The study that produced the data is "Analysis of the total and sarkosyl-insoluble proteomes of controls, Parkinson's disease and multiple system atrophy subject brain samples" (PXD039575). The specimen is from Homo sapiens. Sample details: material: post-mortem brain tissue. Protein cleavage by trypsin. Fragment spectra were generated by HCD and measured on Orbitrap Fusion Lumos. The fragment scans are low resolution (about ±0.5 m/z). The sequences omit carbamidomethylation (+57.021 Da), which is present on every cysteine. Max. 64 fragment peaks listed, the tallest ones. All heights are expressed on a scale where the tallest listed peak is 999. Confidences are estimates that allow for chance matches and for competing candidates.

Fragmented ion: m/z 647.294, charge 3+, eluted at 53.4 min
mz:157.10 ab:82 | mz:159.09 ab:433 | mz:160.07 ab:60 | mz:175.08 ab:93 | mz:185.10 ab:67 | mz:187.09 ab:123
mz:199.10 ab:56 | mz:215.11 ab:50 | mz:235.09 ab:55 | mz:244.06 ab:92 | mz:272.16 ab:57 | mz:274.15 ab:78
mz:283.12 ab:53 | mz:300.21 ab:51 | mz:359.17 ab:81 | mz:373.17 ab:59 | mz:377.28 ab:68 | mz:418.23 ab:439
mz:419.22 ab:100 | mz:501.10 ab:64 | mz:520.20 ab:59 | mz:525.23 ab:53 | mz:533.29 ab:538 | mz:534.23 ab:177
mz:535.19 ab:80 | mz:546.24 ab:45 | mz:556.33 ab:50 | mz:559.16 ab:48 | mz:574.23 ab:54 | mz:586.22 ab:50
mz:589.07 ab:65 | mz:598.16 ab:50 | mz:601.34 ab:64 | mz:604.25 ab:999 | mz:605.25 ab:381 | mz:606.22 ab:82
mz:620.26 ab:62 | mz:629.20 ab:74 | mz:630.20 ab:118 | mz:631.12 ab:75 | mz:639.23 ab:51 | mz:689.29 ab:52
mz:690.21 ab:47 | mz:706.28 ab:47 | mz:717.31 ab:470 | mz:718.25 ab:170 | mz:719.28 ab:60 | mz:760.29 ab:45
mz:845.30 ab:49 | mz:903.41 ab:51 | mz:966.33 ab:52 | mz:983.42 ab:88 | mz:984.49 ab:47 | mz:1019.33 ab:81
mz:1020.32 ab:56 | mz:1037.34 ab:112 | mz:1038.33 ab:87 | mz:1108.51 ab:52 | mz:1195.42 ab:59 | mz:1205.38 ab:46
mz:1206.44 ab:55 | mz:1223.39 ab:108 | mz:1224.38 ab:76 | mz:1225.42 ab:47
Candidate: FSGLDQCDGGWLADGSVR
Certainty: almost certain, 99%
Close rivals: none close
Modifications: only the fixed ones
Molecular formula: C82H122N24O29S
Calculated mass: 1938.8530 Da
Intensity explained: 69%
Backbone bonds with an ion: 9 of 17
Protein's organism: Homo sapiens
Neutral mass: 1938.860 Da
Fragment matches: y1 = 175.08; y2 = 274.15; y4 = 418.23; y5 = 533.29; y6 = 604.25; y7 = 717.31; y7²⁺ = 359.17; y8 = 903.41; b2 = 235.09; b5 = 520.20; b10 = 1037.34; b11 = 1223.39; y1-H2O = 157.10; y6-H2O = 586.22; b6-H2O = 630.20; b10-H2O = 1019.33; b11-H2O = 1205.38; b11-NH3 = 1206.44; a6 = 620.26; immonium W = 159.09; y4 M+1 = 419.22; y5 M+1 = 534.23; y6 M+1 = 605.25; y7 M+1 = 718.25; b10 M+1 = 1038.33; b11 M+1 = 1224.38